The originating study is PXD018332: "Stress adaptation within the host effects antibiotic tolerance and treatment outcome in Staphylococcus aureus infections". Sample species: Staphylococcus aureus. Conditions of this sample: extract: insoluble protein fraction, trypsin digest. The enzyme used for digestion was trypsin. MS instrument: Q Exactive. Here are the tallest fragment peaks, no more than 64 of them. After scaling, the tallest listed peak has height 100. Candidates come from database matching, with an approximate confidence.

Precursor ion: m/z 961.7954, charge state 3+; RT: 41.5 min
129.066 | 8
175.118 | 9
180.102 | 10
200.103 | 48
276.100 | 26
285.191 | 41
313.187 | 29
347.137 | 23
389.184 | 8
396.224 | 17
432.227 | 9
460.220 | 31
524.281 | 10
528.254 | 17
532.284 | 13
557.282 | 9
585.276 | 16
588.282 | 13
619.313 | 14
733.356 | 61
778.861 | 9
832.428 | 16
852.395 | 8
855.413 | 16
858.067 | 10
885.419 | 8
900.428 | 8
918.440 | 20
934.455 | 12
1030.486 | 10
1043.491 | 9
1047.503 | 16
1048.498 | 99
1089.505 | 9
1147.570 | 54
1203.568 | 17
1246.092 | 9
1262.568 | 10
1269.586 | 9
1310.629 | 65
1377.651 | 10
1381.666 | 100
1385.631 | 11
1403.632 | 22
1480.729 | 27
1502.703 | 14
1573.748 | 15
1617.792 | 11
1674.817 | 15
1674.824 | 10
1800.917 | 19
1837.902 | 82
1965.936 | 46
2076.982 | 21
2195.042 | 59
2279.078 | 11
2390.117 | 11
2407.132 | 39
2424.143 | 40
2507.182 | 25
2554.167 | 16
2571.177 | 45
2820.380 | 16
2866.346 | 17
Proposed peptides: {"AGAIM[+15.9949]QTTQGAYGHVAYVESVNSNGSVR": "99%"}
Mods: oxidation on M5
Precursor error: +0.9 ppm
Intensity explained: 78%
Bonds covered: 20 of 27
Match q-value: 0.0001
Measured neutral mass: 2882.364 Da
Residues the ladder does not order: A1-G2, G10-Y12, E19-S20, N24-V27
Assignments:
b2	129.066
y1	175.118
b3	200.103
int(M[+15.9949]Q)	276.100
a4	285.191
b4	313.187
int(IM[+15.9949]Q)	389.184
b5-CH4SO	396.224
a5	432.227
b5	460.220
b6-CH4SO	524.281
y5	532.284
b6	588.282
y6	619.313
y7	733.356
b16-NH3 2+	778.861
y8	832.428
b9-H2O	900.428
b9	918.440
y10-H2O	1030.486
y20 2+	1047.503
y10	1048.498
y21-NH3 2+	1089.505
y11	1147.570
y23-H2O 2+	1203.568
y12	1310.629
y13	1381.666
b14-H2O	1385.631
b14	1403.632
y14	1480.729
b15	1502.703
b16	1573.748
y15	1617.792
y16	1674.817
y19	1965.936
y20-NH3	2076.982
y21	2195.042
y22-NH3	2279.078
y23-NH3	2407.132
y23	2424.143
y24-CH4SO	2507.182
y24-NH3	2554.167
y24	2571.177